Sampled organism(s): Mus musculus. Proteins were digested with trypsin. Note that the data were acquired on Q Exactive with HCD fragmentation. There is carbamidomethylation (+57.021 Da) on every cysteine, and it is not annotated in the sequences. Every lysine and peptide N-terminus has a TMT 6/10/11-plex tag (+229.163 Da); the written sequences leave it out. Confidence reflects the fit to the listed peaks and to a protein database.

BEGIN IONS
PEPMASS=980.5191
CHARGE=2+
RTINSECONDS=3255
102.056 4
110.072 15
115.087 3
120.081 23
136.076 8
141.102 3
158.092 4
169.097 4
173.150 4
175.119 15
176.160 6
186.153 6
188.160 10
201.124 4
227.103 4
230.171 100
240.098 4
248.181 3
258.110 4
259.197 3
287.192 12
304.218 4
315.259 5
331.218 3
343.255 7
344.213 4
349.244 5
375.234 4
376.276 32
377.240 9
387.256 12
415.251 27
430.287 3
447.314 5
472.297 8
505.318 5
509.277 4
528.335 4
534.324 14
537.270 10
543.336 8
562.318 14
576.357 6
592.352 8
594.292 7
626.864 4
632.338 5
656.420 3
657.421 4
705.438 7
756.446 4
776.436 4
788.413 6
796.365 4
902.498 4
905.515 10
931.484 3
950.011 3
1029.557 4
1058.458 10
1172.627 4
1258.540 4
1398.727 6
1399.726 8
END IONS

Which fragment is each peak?
| m/z | ion |
|---|---|
| 175.12 | y1 |
| 375.23 | y3 |
| 632.34 | y5 |
| 931.48 | y8 |
| 1172.63 | y10 |
| 1398.73 | y12 |
| 287.19 | b1 |
| 415.25 | b2 |
| 562.32 | b3 |
| 788.41 | b5 |
| 1029.56 | b7 |
| 158.09 | y1-NH3 |
| 259.20 | a1 |
| 387.26 | a2 |
| 534.32 | a3 |
| 102.06 | E immonium |
| 120.08 | F immonium |
| 230.17 | tag ion |
| 1399.73 | y12 M+1 |

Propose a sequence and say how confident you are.
GQFPELQGLEQEVTR
Match confidence: very high, 99%

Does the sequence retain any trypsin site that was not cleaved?
No missed sites.